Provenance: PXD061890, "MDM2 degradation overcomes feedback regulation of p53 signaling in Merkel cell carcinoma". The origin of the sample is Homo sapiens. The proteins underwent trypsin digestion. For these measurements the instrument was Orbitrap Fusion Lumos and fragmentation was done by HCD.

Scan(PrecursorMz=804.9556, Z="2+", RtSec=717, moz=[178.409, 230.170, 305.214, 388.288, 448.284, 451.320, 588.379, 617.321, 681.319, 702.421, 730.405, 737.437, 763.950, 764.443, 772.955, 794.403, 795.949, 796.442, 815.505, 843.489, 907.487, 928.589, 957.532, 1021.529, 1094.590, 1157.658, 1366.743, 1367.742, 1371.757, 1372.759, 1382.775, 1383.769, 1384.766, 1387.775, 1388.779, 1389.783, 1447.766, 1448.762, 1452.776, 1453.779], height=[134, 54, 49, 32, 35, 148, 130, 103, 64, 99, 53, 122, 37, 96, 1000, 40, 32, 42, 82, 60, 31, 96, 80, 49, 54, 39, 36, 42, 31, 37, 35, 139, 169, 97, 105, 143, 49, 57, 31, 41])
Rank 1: (tmtpro)-M(ox)NDILNHK(tmtpro) (99%)
Molecular formula: C57[13C]14H119N15[15N]4O20S
Taxon: Homo sapiens
Neutral mass: 1607.897 Da
Fragment annotation:
  772.955 parent-CH4SO++
  451.320 y1
  588.379 y2
  617.321 b3-CH4SO
  702.421 y3
  928.589 y5
  815.505 y4
  957.532 b6-CH4SO
  681.319 b3
  843.489 b5-CH4SO
  1094.590 b7-CH4SO
  730.405 b4-CH4SO
  305.214 intact tag
  1021.529 b6
  796.442 parent-NH3++
  794.403 b4
  1157.658 y7
  795.949 parent-H2O++
  907.487 b5